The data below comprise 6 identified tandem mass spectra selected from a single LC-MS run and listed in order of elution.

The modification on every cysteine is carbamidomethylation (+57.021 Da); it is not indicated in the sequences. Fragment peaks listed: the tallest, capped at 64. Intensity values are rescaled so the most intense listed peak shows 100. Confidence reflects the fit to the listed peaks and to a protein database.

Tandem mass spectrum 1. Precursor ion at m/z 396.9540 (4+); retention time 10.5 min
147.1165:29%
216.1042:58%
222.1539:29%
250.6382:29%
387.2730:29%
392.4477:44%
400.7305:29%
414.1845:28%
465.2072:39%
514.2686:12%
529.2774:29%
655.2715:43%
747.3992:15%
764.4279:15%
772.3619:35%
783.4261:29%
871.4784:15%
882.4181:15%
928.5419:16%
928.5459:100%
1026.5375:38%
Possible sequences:
* SQQSPEGTSHGLTKK, 90%
Labelled peaks: 147.1165 y1, 216.1042 b2, 392.4477 precursor-H2O^4, 414.1845 b4-NH3, 529.2774 y10^2, 928.5419 y9

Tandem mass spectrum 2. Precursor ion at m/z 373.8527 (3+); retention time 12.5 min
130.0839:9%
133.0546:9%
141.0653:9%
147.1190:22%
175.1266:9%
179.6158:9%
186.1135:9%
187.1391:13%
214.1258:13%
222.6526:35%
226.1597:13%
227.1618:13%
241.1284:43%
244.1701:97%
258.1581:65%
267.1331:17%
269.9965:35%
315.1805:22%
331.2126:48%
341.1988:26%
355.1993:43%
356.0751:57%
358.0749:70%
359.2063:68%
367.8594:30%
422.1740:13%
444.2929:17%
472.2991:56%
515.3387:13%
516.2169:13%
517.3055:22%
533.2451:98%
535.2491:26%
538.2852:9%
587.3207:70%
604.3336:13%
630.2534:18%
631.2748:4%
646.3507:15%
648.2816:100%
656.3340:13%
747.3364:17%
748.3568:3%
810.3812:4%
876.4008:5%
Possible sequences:
* TRTLDCEPK, 99%
Labelled peaks: 130.0839 y1-NH3, 147.1190 y1, 226.1597 y2-H2O, 241.1284 b2-NH3, 244.1701 y2, 258.1581 b2, 267.1331 y4^2, 331.2126 a3, 341.1988 b3-H2O, 355.1993 y3-H2O, 359.2063 b3, 367.8594 precursor-H2O^3, 444.2929 a4, 472.2991 b4, 516.2169 y4-NH3, 533.2451 y4, 587.3207 b5, 630.2534 y5-H2O, 648.2816 y5, 747.3364 b6, 876.4008 b7

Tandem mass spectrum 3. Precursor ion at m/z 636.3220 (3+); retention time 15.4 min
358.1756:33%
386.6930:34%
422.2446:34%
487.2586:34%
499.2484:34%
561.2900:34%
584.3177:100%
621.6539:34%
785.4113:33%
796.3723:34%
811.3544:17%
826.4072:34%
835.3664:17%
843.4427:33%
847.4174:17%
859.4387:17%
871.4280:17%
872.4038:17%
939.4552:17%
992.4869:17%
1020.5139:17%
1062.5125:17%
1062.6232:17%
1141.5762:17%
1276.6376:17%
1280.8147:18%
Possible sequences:
* GRREESGVPGPNSPPTNR, 90%
Labelled peaks: 358.1756 b6^2, 386.6930 b7^2, 487.2586 y4, 584.3177 y5, 785.4113 y7, 843.4427 a8, 847.4174 y16^2, 871.4280 b8, 939.4552 y9

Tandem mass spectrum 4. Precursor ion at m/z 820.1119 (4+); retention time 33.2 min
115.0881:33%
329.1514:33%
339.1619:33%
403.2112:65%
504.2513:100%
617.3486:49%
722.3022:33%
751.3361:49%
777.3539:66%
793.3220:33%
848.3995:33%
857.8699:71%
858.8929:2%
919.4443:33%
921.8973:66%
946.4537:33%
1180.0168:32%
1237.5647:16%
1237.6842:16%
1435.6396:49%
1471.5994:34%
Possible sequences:
* AADAHVDAHYYEQNEQPTGTCAACITGGNR, 90%
Labelled peaks: 115.0881 a2, 329.1514 b4, 403.2112 y4, 504.2513 y5, 617.3486 y6, 751.3361 b8, 777.3539 y7, 793.3220 b14^2, 848.3995 y8, 857.8699 b15^2, 919.4443 y9, 921.8973 b16^2, 1180.0168 b21^2, 1237.5647 y12, 1435.6396 y14, 1471.5994 b13

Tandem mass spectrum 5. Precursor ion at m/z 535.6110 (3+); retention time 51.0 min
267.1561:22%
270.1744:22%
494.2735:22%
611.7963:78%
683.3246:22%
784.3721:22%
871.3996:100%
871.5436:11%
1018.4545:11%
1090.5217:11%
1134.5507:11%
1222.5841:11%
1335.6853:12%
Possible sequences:
* LGVLGFFSTGDQHAR, 99%
Labelled peaks: 270.1744 b3, 611.7963 y11^2, 683.3246 y6, 784.3721 y7, 871.3996 y8, 1018.4545 y9, 1222.5841 b12, 1335.6853 y12

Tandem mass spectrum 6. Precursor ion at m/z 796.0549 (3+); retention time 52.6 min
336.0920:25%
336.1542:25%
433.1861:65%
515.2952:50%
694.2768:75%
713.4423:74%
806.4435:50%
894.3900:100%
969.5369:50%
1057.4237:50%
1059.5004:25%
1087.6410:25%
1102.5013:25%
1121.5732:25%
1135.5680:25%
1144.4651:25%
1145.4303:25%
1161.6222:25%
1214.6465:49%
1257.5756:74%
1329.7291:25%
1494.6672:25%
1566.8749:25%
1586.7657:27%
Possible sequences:
* VFRLPVQECLSYVTCAQCR, 90%
Labelled peaks: 694.2768 y5, 894.3900 y7, 969.5369 b8, 1057.4237 y8, 1135.5680 y18-NH3^2, 1144.4651 y9, 1257.5756 y10, 1329.7291 b11

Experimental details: The digesting enzyme was trypsin.